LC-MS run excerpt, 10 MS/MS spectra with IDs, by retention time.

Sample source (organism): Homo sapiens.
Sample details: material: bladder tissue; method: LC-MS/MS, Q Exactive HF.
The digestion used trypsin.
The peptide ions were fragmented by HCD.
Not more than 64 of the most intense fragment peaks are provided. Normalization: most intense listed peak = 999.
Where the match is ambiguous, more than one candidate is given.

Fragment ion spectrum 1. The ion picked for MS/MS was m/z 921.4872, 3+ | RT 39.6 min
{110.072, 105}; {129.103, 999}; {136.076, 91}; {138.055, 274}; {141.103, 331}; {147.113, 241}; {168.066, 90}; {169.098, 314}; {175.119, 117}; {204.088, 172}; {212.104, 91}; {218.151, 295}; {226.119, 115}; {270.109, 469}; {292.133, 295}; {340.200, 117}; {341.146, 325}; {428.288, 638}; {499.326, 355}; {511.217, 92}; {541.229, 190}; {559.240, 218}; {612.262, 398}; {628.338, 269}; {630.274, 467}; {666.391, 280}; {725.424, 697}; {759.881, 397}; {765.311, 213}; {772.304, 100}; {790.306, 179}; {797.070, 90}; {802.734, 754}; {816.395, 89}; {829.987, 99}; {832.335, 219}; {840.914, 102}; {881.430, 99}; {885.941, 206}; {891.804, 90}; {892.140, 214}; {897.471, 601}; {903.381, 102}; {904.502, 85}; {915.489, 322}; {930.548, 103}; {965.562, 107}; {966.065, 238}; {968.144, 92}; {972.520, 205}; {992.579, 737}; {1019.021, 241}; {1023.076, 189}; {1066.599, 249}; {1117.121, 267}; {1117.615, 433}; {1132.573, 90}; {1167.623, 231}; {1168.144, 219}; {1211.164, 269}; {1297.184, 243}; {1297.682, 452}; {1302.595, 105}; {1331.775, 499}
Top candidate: APGDSTTSDASLAQKPNKPAVPEAPIAK picked at isotope +1 (confidence 90%)
Peak identities: 129.103: y1-H2O, 141.103: a2, 147.113: y1, 169.098: b2, 212.104: internal PN, 218.151: y2, 226.119: b3, 270.109: internal PGD, 340.200: internal KPN, 341.146: b4, 428.288: y4, 499.326: y5, 511.217: b6-H2O, 559.240: internal PGDSTT, 612.262: b7-H2O, 630.274: b7, 666.391: y13 2+, 725.424: y7, 829.987: y16 2+, 832.335: b9, 897.471: y27 3+, 903.381: b10, 965.562: y19 2+, 966.065: y19 2+ 13C, 992.579: y10, 1019.021: b21 2+, 1023.076: y20 2+, 1066.599: y21 2+, 1117.121: y22 2+, 1117.615: y22 2+ 13C, 1211.164: y24 2+, 1297.184: y26 2+, 1297.682: y26 2+ 13C, 1302.595: b14, 1331.775: y13

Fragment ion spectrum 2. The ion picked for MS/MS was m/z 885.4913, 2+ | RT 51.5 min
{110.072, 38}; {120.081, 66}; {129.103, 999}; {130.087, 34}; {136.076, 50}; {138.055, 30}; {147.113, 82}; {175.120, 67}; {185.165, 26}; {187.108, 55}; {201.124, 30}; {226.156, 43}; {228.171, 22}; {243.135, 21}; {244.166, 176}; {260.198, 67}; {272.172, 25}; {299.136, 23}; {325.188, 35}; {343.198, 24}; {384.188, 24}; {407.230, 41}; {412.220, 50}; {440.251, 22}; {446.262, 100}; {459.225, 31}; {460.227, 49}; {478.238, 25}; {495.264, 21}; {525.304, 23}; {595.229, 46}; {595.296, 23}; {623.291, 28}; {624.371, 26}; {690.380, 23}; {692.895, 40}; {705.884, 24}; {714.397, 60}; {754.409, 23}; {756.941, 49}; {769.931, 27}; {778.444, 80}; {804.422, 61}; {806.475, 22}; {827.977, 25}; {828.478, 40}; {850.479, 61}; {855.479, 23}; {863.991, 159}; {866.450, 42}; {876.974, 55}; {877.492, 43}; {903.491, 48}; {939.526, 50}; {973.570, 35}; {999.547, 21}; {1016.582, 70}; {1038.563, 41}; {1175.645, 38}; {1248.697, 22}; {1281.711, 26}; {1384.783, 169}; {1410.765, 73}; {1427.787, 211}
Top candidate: DVKPSNILVN(deam)SRGEIK (confidence 98%)
Peak identities: 129.103: y1-H2O, 130.087: y1-NH3, 147.113: y1, 187.108: a2, 260.198: y2, 299.136: internal PSN, 325.188: b3-H2O, 343.198: b3, 412.220: internal PSNI, 440.251: b4, 446.262: y4, 525.304: internal PSNIL, 624.371: internal PSNILV, 705.884: y13-NH3 2+, 714.397: y13 2+, 754.409: b7, 769.931: y14-NH3 2+, 778.444: y14 2+, 804.422: y7, 827.977: y15 2+, 828.478: y15 2+ 13C, 876.974: precursor-NH3 2+, 903.491: y8, 999.547: y9-NH3, 1016.582: y9, 1410.765: y13-NH3, 1427.787: y13

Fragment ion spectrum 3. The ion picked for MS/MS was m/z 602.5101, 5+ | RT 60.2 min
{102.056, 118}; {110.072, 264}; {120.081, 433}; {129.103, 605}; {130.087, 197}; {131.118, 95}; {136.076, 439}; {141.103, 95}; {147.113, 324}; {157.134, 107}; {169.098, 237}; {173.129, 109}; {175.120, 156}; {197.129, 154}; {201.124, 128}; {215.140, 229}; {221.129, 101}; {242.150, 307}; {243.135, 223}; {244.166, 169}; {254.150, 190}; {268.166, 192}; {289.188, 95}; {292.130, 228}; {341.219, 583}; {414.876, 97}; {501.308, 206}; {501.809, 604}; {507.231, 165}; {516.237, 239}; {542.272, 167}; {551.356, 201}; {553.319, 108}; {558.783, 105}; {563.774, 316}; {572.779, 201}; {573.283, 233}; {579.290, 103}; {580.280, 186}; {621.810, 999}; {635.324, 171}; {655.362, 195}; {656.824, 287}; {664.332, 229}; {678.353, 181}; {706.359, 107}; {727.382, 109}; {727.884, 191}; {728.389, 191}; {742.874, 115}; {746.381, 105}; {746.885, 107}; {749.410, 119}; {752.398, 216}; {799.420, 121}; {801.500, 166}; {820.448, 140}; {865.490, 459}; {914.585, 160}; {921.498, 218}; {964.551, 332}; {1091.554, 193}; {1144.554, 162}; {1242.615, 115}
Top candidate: (carb)-HALDAHQQSIPAVLEIPSKEHPYDAAK (confidence 90%)
Peak identities: 102.056: imm(E), 110.072: imm(H), 129.103: y1-H2O, 130.087: y1-NH3, 136.076: imm(Y), 147.113: y1, 201.124: y2-NH3, 268.166: internal PAV, 289.188: y3, 414.876: y11 3+, 507.231: b9-H2O 2+, 516.237: b9 2+, 563.774: b10-H2O 2+, 572.779: b10 2+, 573.283: y10 2+, 579.290: internal PSKEH, 621.810: y11 2+, 656.824: b12 2+, 664.332: y6, 678.353: y12 2+, 706.359: b13 2+, 742.874: y13 2+, 799.420: y14 2+, 1144.554: b10, 1242.615: y11

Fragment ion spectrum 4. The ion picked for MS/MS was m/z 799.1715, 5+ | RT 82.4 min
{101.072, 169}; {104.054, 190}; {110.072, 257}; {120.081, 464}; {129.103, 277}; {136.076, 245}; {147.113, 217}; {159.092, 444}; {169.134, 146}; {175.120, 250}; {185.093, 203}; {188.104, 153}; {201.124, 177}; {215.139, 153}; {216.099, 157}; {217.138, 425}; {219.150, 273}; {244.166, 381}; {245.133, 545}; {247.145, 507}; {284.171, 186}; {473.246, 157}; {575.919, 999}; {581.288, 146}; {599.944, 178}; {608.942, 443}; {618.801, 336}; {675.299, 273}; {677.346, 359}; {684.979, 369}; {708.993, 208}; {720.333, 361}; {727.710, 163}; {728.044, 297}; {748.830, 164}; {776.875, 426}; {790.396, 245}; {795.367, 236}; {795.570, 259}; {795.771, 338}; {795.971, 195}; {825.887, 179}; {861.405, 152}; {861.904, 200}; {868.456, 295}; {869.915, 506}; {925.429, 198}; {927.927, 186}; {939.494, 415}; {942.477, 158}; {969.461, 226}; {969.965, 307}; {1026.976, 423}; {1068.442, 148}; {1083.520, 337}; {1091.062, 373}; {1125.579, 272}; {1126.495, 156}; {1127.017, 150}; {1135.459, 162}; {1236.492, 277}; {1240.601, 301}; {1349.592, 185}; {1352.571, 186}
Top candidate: (ac)-SGVMSEKDHMVTMHDVLDAQWLYDNHKDESYLR (confidence 85%)
Peak identities: 101.072: imm(Q), 104.054: imm(M), 110.072: imm(H), 136.076: imm(Y), 159.092: imm(W), 175.120: y1, 581.288: y9 2+, 720.333: y11 2+, 776.875: y12 2+, 795.570: precursor-H2O 5+, 795.771: precursor-NH3 5+, 795.971: precursor-NH3 5+ 13C, 861.405: y13-NH3 2+, 861.904: y13-NH3 2+ 13C, 869.915: y13 2+, 925.429: y14-NH3 2+, 969.461: y15 2+, 969.965: y15 2+ 13C, 1026.976: y16 2+, 1083.520: y17 2+

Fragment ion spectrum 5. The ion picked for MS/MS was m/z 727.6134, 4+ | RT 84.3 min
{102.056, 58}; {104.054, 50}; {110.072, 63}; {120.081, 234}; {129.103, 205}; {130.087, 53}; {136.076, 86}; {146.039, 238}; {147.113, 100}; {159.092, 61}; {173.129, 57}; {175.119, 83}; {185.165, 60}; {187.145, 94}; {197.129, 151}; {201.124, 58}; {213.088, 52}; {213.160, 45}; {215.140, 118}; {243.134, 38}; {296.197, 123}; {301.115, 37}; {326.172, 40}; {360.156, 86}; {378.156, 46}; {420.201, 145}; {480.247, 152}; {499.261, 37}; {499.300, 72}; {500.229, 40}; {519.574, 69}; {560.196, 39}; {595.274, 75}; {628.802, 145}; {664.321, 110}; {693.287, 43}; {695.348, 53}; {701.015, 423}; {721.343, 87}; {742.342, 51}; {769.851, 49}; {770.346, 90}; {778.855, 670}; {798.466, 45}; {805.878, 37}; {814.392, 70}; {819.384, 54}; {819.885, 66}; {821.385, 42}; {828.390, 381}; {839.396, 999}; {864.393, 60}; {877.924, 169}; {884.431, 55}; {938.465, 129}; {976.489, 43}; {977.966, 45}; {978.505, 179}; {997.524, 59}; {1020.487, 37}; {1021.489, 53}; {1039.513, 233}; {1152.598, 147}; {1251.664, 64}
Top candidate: MKETAHSVLGSDANDVVITVPFDFGEK picked at isotope +1 (confidence 90%)
Peak identities: 102.056: imm(E), 104.054: imm(M), 110.072: imm(H), 120.081: imm(F), 129.103: y1-H2O, 130.087: y1-NH3, 147.113: y1, 173.129: internal TV-CO, 185.165: internal VL-CO, 187.145: internal IT-CO, 197.129: internal VP, 201.124: internal TV, 213.160: internal VL, 215.140: internal IT, 301.115: internal DAN, 360.156: internal PFD, 420.201: y7 2+, 480.247: y4, 499.261: b9 2+, 519.574: b15 3+, 595.274: y5, 628.802: b12 2+, 664.321: b13 2+, 693.287: internal PFDFGE, 721.343: b14 2+, 742.342: y6, 769.851: b15-H2O 2+, 770.346: b15-NH3 2+, 778.855: b15 2+, 819.384: b16-H2O 2+, 819.885: b16-NH3 2+, 821.385: y7-H2O, 828.390: b16 2+, 839.396: y7, 877.924: b17 2+, 884.431: b8, 938.465: y8, 997.524: b9, 1039.513: y9, 1152.598: y10, 1251.664: y11

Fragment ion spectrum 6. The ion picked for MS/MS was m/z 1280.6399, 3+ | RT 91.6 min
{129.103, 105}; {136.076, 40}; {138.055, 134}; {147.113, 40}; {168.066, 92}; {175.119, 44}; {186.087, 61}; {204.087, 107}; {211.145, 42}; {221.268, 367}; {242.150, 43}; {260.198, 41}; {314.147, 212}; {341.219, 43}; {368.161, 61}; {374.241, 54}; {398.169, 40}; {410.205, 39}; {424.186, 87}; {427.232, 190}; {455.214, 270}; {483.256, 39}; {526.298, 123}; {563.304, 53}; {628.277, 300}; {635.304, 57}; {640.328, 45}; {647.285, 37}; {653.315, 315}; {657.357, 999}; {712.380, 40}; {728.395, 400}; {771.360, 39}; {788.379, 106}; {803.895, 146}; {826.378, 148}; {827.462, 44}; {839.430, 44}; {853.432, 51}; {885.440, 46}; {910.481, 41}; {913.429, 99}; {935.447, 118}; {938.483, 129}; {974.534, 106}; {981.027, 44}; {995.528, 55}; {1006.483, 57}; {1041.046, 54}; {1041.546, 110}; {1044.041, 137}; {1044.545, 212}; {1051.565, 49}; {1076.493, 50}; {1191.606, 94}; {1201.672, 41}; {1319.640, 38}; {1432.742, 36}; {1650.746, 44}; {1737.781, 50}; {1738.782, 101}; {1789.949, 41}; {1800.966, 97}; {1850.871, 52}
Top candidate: GQQLVMMPNKHNVEVLGILSDDTETDFVAPGENLK picked at isotope +1 (confidence 90%)
Peak identities: 129.103: y1-H2O, 147.113: y1, 186.087: b2, 242.150: internal QL, 260.198: y2, 314.147: b3, 341.219: internal QLV, 374.241: y3, 398.169: internal PGEN, 410.205: b4-NH3, 427.232: b4, 526.298: b5, 640.328: y6-NH3, 657.357: y6, 728.395: y7, 771.360: b7-NH3, 788.379: b7, 803.895: b14 2+, 827.462: y8, 853.432: b15 2+, 885.440: b8, 938.483: b17 2+, 974.534: y9, 1051.565: b19 2+, 1319.640: y12, 1650.746: y15, 1737.781: y16, 1738.782: y16 13C, 1850.871: y17

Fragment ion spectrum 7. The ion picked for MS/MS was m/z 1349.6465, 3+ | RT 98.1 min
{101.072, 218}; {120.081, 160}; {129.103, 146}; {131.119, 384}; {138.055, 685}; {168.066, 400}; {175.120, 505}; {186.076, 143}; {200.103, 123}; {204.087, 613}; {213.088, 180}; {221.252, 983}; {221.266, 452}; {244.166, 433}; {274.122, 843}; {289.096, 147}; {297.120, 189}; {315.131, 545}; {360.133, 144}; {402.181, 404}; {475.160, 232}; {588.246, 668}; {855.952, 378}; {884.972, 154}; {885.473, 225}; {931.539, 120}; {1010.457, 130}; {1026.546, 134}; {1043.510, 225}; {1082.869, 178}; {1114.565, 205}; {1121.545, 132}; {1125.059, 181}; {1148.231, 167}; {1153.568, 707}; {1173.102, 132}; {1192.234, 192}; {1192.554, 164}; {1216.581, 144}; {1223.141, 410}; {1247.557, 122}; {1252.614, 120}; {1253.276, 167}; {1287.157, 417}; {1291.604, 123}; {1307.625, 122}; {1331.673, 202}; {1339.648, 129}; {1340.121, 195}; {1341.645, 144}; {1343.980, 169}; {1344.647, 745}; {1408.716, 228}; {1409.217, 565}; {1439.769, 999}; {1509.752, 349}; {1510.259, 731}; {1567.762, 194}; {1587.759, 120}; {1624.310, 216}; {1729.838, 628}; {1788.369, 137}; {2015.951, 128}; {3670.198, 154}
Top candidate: LC(cam)QADPDLDSDKDETGAYLIDRDPTYFGPVLNYLR picked at isotope +1 (confidence 90%)
Peak identities: 101.072: imm(Q), 120.081: imm(F), 175.120: y1, 274.122: b2, 315.131: internal QAD, 360.133: internal C(cam)QA, 402.181: b3, 475.160: internal C(cam)QAD, 588.246: b5, 855.952: y14 2+, 931.539: y8, 1026.546: y17 2+, 1287.157: y22 2+, 1408.716: y24 2+, 1409.217: y24 2+ 13C, 1439.769: y12, 1509.752: y26 2+, 1510.259: y26 2+ 13C, 1729.838: y30 2+

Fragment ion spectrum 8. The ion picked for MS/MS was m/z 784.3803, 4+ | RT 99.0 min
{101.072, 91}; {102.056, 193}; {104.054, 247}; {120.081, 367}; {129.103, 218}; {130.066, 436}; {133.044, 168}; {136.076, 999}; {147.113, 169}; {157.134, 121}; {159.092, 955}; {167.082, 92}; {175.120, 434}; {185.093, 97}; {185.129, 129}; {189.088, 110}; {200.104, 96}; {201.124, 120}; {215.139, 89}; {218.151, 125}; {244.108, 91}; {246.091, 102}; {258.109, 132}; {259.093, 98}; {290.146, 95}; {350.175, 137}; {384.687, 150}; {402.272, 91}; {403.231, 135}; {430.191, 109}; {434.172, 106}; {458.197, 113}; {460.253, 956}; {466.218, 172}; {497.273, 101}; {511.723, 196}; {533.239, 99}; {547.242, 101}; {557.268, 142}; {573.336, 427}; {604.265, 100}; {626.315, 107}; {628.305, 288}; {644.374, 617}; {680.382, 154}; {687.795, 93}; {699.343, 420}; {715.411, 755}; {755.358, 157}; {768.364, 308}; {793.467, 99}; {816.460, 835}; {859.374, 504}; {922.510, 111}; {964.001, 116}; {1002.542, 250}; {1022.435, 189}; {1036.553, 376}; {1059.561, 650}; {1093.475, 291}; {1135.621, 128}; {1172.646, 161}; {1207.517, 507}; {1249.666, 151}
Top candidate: REGDVAAC(cam)YANPSLAQEELGWTAALGLDR picked at isotope +1 (confidence 90%)
Peak identities: 101.072: imm(Q), 102.056: imm(E), 133.044: imm(C(cam)), 136.076: imm(Y), 157.134: internal LA-CO, 159.092: imm(W), 167.082: internal PS-H2O, 175.120: y1, 185.093: internal PS, 185.129: internal LA, 200.104: internal AQ, 201.124: internal SL, 244.108: internal GW, 258.109: internal QE, 259.093: internal EE, 290.146: y2, 350.175: b7 2+, 403.231: y3, 430.191: b8 2+, 458.197: b4, 460.253: y4, 497.273: internal PSLAQ, 511.723: b9 2+, 547.242: b10 2+, 557.268: b5, 573.336: y5, 604.265: b11 2+, 626.315: internal PSLAQE, 628.305: b6, 644.374: y6, 687.795: b13-NH3 2+, 699.343: b7, 715.411: y7, 816.460: y8, 859.374: b8, 964.001: y18 2+, 1002.542: y9, 1022.435: b9, 1059.561: y10, 1093.475: b10, 1172.646: y11, 1207.517: b11

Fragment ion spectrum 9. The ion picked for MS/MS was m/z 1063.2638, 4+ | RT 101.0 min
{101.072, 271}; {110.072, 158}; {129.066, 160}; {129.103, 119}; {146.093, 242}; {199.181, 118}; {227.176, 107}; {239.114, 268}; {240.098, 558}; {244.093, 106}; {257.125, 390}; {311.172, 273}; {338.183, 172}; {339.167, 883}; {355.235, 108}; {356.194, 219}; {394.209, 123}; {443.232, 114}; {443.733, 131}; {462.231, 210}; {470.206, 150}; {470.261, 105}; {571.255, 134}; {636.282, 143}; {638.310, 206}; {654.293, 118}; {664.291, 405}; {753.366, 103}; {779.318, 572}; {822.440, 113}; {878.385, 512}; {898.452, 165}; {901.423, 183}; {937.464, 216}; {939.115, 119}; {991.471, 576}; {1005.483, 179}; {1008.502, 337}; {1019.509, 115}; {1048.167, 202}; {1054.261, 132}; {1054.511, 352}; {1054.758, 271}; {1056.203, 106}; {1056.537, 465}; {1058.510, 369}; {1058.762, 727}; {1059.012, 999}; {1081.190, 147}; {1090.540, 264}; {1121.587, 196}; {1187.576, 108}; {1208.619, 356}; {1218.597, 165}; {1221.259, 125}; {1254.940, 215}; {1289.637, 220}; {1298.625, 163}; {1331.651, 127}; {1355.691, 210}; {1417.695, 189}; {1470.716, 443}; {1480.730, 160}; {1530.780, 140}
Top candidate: QQVMTTVQNMQHESAQLQEELHQLQAQVLVDSDNNSK picked at isotope +1 (confidence 90%)
Peak identities: 101.072: a1, 110.072: imm(H), 129.103: y1-H2O, 239.114: b2-H2O, 240.098: b2-NH3, 257.125: b2, 338.183: b3-H2O, 339.167: b3-NH3, 356.194: b3, 462.231: y4, 470.206: b4-NH3, 571.255: b5-NH3, 664.291: y6, 779.318: y7, 878.385: y8, 898.452: y16 2+, 991.471: y9, 1019.509: y18 2+, 1058.510: precursor-H2O 4+, 1058.762: precursor-NH3 4+, 1059.012: precursor-NH3 4+ 13C, 1090.540: y10, 1187.576: y31 3+, 1218.597: y11, 1221.259: y32 3+, 1254.940: y33 3+, 1289.637: y12, 1298.625: y34 3+, 1331.651: y35 3+, 1417.695: y13, 1530.780: y14

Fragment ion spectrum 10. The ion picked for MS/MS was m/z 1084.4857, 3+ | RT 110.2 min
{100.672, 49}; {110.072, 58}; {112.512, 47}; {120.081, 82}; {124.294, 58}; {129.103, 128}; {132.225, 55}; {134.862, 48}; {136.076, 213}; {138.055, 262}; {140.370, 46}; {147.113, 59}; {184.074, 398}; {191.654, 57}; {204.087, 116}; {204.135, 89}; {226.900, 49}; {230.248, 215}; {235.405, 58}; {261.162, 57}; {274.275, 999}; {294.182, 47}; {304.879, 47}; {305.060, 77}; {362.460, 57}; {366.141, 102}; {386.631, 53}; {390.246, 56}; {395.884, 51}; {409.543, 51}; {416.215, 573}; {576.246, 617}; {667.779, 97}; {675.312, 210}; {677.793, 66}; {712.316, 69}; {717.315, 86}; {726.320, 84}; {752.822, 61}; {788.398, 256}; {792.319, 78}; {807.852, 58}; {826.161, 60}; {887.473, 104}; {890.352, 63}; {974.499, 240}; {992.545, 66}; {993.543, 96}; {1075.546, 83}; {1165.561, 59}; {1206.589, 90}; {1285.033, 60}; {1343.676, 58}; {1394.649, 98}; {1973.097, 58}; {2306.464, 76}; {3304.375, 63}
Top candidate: NYDGDVQSDSVAQGYGSLGMMTSVLVC(cam)PDGK picked at isotope +1 (confidence 90%)
Peak identities: 129.103: y1-H2O, 136.076: imm(Y), 147.113: y1, 204.135: y2, 416.215: y4, 576.246: y5, 675.312: y6, 788.398: y7, 792.319: b7, 887.473: y8, 974.499: y9, 1075.546: y10, 1206.589: y11, 1394.649: y13